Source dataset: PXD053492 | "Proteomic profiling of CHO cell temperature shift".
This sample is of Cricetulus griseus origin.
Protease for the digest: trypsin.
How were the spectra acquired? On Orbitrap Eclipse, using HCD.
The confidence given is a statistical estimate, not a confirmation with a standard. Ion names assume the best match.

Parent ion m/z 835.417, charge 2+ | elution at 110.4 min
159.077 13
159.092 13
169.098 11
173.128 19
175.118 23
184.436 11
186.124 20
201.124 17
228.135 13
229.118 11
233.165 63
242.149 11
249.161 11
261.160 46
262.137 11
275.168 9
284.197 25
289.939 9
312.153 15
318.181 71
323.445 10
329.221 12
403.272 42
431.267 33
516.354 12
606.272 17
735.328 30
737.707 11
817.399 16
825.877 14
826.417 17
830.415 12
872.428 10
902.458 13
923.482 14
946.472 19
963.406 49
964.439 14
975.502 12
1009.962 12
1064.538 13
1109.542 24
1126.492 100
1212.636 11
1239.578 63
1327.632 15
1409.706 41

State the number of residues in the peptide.
The peptide is 14 residues long.

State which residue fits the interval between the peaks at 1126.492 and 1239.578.
The interval measures 113.086 and matches leucine or isoleucine (L/I), residue mass 113.084.

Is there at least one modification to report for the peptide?
No modification to report.

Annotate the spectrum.
| m/z | ion |
|---|---|
| 262.137 | y2 |
| 606.272 | y5 |
| 735.328 | y6 |
| 1126.492 | y9 |
| 1239.578 | y10 |
| 1409.706 | y12 |
| 261.160 | b2 |
| 318.181 | b3 |
| 431.267 | b4 |
| 233.165 | a2 |
| 403.272 | a4 |
| 826.417 | prec-18(2+) |
| 201.124 | EV-28 internal |
| 229.118 | EV internal |
| 284.197 | LGL internal |

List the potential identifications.
FLGLLYEVEENTDK (0.99)